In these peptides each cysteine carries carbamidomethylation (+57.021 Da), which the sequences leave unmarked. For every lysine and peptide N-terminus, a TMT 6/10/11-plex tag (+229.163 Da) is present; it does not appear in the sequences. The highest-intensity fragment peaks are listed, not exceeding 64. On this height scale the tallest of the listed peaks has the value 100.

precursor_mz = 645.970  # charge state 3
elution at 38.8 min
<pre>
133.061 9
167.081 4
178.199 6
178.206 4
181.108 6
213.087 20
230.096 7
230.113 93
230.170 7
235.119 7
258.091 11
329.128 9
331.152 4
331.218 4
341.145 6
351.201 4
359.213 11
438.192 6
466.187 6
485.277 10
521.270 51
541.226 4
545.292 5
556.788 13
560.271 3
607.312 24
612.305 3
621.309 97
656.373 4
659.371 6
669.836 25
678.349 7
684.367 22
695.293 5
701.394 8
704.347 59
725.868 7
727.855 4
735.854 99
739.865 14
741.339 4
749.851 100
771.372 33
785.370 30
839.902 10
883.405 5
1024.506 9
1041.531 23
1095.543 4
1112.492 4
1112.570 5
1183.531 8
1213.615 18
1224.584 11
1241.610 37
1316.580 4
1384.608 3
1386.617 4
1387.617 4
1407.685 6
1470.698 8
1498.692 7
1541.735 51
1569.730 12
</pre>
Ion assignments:
133.061  y1 +N
230.113  y2 +P
695.293  y6
359.213  b1 +E
545.292  b2 +W
701.394  b3 +R
351.201  b3²⁺
1041.531  b6 +PQD
521.270  b6²⁺
1112.570  b7 +A
556.788  b7²⁺
1241.610  b8 +E
621.309  b8²⁺
669.836  b9²⁺ +P
1498.692  b10 +C
749.851  b10²⁺
1569.730  b11 +A
785.370  b11²⁺
213.087  y2-NH3
684.367  b3-NH3
1024.506  b6-NH3
1095.543  b7-NH3
1224.584  b8-NH3
612.305  b8-H2O²⁺
741.339  b10-NH3²⁺
331.218  a1
1213.615  a8
1470.698  a10
1541.735  a11
230.096  PC-CO internal
235.119  HP internal
258.091  PC internal
329.128  PCA internal
341.145  PQD internal
466.187  PCAH internal
541.226  PQDAE internal
230.170  intact tag
Plausible peptides:
* EWRPQDAEPCAHPN	0.99
Elemental formula: C80[13C]4H123N24[15N]O26S
Intensity explained: 68%
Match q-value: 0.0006
Protein: Phosphoenolpyruvate carboxykinase, cytosolic [GTP] (Pck1, Q9Z2V4)
Position in protein: 390-403
Protein's organism: Mus musculus
Order not shown by the fragments: P4-D6

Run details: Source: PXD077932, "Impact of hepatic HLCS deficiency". The biological source of the sample is Mus musculus. Sample conditions: run type: fraction series; material: liver; genotype: Hlcs floxed; time: 24 h fasted; tmt mix: eGFP-injected control and iCre-injected Hlcs liver knockout; fraction: 11. Proteins were proteolysed with trypsin. MS/MS on Orbitrap Fusion Lumos, fragmentation by HCD.